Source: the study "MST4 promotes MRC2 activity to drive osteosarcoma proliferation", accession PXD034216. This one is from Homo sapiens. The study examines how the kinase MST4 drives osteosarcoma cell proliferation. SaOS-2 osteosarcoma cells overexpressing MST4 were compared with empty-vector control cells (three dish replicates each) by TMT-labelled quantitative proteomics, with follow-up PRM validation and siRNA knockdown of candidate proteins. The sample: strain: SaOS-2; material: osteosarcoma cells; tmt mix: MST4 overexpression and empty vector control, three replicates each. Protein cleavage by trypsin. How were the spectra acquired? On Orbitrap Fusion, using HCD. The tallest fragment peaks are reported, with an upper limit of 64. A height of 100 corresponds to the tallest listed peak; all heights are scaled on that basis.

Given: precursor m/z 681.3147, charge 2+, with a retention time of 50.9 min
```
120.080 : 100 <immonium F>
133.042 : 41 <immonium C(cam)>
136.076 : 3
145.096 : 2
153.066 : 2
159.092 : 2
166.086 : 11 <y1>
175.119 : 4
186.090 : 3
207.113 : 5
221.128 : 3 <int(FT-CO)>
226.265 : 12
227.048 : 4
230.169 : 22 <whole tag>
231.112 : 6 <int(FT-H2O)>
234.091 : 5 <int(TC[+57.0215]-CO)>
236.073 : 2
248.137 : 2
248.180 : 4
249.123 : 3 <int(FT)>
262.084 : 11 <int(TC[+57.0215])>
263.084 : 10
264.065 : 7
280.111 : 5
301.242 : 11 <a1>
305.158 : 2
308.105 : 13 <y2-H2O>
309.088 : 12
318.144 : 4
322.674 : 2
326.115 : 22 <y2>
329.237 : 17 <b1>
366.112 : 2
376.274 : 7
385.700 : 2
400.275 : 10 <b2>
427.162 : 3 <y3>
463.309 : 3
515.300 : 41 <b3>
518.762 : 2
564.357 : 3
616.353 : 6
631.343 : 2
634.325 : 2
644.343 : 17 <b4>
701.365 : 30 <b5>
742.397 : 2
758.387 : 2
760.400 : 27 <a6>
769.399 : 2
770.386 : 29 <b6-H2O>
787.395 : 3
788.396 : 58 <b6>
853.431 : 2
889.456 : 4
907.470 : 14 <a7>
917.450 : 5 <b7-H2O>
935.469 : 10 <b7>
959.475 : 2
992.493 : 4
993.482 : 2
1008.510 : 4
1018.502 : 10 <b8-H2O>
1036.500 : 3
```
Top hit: [+229.1629]-VADEGSFTC[+57.0215]F, confident
Modified residues: a TMT 6/10/11-plex tag on the N-terminus and carbamidomethylation on C9
Elemental formula: C57[13C]4H89N12[15N]O20S
Theoretical neutral mass: 1360.6172 Da
Error: -1.7 ppm
Intensity explained: 78%
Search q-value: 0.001
Order not fixed by the main ion series: none